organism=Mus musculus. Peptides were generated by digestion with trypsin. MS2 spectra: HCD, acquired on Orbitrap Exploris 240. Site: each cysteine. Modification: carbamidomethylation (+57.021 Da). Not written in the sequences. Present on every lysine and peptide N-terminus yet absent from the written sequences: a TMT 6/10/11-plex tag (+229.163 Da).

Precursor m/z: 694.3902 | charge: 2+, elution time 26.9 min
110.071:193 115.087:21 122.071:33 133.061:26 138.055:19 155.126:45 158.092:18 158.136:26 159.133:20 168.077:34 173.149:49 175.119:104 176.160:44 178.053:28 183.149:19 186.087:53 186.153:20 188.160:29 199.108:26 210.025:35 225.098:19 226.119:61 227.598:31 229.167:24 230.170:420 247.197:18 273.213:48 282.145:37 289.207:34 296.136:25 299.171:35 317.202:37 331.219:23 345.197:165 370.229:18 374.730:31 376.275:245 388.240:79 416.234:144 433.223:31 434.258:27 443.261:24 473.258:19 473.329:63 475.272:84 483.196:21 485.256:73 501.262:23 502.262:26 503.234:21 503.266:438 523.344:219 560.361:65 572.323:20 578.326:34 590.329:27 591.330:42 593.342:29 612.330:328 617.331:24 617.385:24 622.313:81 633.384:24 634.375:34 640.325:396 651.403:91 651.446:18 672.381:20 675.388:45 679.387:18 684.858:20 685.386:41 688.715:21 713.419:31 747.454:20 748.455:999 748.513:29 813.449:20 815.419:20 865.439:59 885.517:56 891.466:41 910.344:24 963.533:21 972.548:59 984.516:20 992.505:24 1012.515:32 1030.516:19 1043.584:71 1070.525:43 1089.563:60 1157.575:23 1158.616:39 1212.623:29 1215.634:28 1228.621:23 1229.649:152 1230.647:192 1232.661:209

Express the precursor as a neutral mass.
M = (m/z − 1.00728) × 2 = 1386.766 Da.

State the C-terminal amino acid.
K = lysine.

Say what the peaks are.
376.275 (y1 +K) | 523.344 (y2 +F) | 651.403 (y3 +Q) | 748.455 (y4 +P) | 374.730 (y4(2+)) | 885.517 (y5 +H) | 443.261 (y5(2+)) | 972.548 (y6 +S) | 1043.584 (y7 +A) | 345.197 (b1 +D) | 416.234 (b2 +A) | 503.266 (b3 +S) | 640.325 (b4 +H) | 865.439 (b6 +PQ) | 433.223 (b6(2+)) | 634.375 (y3-NH3) | 485.256 (b3-H2O) | 622.313 (b4-H2O) | 317.202 (a1) | 388.240 (a2) | 475.272 (a3) | 612.330 (a4) | 685.386 (parent-H2O(2+)) | 225.098 (int. SH) | 226.119 (int. PQ) | 296.136 (int. ASH) | 110.071 (imm H) | 230.170 (cleaved tag)

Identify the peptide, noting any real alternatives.
DASHPQFK
Match confidence: almost certain, 99%

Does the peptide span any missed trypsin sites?
No site was missed.

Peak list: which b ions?
b1, b2, b3, b4 and b6.

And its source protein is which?
Isochorismatase domain-containing protein 2A (Isoc2a, P85094), residues 171 to 178.

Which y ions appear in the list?
y1, y2, y3, y4, y5, y6 and y7.